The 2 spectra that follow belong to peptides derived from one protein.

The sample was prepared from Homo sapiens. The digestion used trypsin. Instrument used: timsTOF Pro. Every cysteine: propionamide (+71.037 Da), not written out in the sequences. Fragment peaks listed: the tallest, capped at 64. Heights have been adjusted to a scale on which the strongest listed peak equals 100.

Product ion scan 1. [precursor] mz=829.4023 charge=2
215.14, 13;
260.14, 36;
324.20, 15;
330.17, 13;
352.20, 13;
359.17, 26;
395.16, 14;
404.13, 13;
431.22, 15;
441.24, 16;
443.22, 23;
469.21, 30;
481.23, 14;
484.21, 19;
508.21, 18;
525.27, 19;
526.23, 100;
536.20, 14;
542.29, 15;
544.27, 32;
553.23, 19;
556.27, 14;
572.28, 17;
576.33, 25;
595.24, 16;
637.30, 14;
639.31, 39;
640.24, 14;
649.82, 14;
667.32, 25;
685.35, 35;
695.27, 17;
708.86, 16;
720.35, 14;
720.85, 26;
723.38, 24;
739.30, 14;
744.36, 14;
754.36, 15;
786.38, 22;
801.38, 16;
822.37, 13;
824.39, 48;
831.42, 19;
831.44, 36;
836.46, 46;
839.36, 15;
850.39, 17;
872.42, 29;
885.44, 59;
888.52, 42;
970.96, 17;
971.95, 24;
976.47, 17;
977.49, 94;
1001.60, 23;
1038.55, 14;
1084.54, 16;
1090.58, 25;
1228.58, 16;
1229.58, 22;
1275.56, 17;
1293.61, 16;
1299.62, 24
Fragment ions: {"469.21": "y4", "526.23": "y5", "639.31": "y6", "786.38": "y7", "885.44": "y8", "1228.58": "y11", "1299.62": "y12", "359.17": "b3", "872.42": "b8", "508.21": "y5-18", "260.14": "a2", "1229.58": "y11 isotope"}
Rank 1: CLAAEDVVFIGPDTH, probability 0.99

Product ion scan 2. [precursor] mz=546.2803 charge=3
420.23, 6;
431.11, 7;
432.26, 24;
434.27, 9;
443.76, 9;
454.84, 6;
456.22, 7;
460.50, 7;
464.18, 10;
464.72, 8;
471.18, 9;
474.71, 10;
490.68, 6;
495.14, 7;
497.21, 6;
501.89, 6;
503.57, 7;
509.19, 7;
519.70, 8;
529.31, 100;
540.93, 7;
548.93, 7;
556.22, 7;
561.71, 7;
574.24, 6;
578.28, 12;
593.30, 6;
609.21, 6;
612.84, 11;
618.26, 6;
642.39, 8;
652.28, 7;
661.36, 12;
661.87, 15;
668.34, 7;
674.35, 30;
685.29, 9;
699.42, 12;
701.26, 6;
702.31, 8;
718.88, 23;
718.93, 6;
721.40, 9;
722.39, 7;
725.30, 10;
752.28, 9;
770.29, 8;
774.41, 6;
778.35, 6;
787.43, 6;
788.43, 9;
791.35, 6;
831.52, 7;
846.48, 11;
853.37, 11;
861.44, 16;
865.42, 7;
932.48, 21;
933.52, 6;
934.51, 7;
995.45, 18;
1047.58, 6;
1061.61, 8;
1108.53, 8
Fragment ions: {"432.26": "y4", "529.31": "y5", "642.39": "y6", "699.42": "y7", "846.48": "y8", "933.52": "y9", "1061.61": "y10", "612.84": "y11^2+", "661.36": "y12^2+", "718.88": "y13^2+", "791.35": "b7", "995.45": "b9", "1108.53": "b10", "420.23": "int. KSFG", "661.87": "y12^2+ isotope"}
Rank 1: AEDPYKSFGLPSIGR, probability 0.99

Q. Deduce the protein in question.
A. Propionyl-CoA carboxylase alpha chain, mitochondrial (PCCA, P05165).

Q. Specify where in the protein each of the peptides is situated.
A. CLAAEDVVFIGPDTH (155-169), AEDPYKSFGLPSIGR (402-416).

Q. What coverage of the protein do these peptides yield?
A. covered=30; length=728 residues; coverage=4%